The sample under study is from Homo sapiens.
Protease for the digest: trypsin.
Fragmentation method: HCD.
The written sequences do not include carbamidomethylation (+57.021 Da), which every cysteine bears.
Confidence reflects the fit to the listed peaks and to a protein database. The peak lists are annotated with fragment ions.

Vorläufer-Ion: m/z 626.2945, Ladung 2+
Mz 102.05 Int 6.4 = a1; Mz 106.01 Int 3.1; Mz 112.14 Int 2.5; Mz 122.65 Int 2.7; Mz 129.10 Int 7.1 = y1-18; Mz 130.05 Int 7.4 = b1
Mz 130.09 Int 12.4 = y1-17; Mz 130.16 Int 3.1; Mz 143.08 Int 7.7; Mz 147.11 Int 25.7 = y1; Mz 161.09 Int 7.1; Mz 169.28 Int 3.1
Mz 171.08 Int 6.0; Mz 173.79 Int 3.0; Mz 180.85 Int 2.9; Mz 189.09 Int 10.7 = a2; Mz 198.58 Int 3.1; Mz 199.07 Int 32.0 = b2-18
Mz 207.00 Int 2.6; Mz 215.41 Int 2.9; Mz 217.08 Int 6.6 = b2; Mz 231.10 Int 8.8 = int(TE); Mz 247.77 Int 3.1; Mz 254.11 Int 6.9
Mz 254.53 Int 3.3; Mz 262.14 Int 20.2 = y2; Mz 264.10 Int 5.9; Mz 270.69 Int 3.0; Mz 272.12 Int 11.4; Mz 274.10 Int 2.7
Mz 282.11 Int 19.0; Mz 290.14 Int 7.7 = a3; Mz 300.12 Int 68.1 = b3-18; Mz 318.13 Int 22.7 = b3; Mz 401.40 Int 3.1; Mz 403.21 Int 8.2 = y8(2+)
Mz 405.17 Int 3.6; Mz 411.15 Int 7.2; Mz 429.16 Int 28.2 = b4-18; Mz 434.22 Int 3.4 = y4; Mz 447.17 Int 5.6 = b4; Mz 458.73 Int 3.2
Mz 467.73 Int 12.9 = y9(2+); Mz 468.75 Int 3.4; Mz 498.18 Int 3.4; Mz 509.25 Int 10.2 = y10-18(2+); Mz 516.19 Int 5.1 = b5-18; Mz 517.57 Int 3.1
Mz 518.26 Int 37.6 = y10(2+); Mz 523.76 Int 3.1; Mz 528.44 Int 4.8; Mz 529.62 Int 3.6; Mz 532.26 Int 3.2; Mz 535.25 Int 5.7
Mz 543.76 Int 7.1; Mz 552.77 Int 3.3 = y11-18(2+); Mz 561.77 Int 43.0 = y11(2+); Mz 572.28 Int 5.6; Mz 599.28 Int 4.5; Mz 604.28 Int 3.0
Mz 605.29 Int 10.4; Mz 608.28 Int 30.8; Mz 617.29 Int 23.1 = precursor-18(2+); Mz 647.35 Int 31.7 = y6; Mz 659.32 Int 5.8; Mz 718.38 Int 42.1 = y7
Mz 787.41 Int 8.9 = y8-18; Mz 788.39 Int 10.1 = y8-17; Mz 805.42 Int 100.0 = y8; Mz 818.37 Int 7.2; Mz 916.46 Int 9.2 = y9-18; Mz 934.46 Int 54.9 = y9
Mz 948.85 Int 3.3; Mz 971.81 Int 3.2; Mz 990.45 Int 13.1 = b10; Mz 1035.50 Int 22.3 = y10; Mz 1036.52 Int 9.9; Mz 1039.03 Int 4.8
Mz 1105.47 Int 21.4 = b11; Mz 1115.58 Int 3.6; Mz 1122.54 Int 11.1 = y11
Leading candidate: (ac)-SSTESAGRTADK (confidence 0.99)
Modifications: acetylation on the N-terminus
Formula: C48H82N16O23
Error: +0.5 ppm
Intensity explained: 75%
From protein: Synaptophysin-like protein 2 (SYPL2, Q5VXT5)
Precursor neutral mass: 1250.574 Da
Stretches of unproven order: G7-R8, T9-A10